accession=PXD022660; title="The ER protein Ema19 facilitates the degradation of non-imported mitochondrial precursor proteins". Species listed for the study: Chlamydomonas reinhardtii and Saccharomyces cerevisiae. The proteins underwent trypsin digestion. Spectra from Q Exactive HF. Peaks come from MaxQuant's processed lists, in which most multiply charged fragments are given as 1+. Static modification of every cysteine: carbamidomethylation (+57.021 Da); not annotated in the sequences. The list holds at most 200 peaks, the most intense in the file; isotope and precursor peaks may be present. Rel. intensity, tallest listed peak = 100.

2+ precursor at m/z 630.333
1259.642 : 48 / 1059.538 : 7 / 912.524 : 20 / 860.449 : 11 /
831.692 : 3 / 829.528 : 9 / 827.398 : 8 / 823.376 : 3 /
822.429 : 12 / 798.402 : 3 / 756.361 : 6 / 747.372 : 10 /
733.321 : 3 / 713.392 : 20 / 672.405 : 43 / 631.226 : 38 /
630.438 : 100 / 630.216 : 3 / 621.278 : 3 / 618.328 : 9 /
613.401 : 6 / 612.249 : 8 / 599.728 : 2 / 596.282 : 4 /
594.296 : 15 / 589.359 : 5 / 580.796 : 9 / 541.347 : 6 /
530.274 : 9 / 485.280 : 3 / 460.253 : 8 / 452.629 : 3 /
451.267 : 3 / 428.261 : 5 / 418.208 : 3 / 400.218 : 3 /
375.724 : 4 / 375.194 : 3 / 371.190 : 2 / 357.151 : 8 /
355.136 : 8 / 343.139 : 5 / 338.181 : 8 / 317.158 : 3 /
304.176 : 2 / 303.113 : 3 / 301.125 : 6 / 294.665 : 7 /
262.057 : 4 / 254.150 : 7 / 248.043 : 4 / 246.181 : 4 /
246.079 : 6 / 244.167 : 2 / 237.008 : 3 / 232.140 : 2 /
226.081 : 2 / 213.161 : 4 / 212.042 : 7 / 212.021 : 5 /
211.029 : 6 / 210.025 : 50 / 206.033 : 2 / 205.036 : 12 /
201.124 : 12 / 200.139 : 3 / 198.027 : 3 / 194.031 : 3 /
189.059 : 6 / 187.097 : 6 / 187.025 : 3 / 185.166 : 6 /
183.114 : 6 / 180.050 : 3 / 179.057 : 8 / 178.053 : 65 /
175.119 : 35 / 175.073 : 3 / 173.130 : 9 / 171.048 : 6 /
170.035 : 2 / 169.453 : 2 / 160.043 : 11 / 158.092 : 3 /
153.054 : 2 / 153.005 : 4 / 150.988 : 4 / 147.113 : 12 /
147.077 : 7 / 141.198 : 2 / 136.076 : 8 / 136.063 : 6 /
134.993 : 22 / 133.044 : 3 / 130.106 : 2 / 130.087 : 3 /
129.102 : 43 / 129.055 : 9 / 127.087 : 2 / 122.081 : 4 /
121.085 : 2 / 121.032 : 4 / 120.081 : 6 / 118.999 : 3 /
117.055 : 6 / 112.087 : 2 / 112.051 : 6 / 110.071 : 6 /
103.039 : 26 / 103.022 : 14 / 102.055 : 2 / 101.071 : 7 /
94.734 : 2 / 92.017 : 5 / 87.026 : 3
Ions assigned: 175.119 = y1+ | 375.194 = y3+ | 618.328 = y5+ | 747.372 = y6+ | 860.449 = y7+ | 1059.538 = y9+ | 530.274 = y9++ | 580.796 = y10++ | 201.124 = b2+ | 400.218 = b4+ | 158.092 = y1-NH3+ | 183.114 = b2-H2O+ | 254.150 = b3-H2O+ | 173.130 = a2+ | 244.167 = a3+ | 101.071 = imm. Q | 102.055 = imm. E | 112.087 = imm. R-NH3
ID: VTAQLEKDAER (0.99)
Modified residues: none | Share of listed intensity explained: 14% | Bonds covered: 7 of 10 | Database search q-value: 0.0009 | From protein: Prefoldin subunit 4 (GIM3, P53900) | Location: 81-91 | Observed mass: 1258.651 Da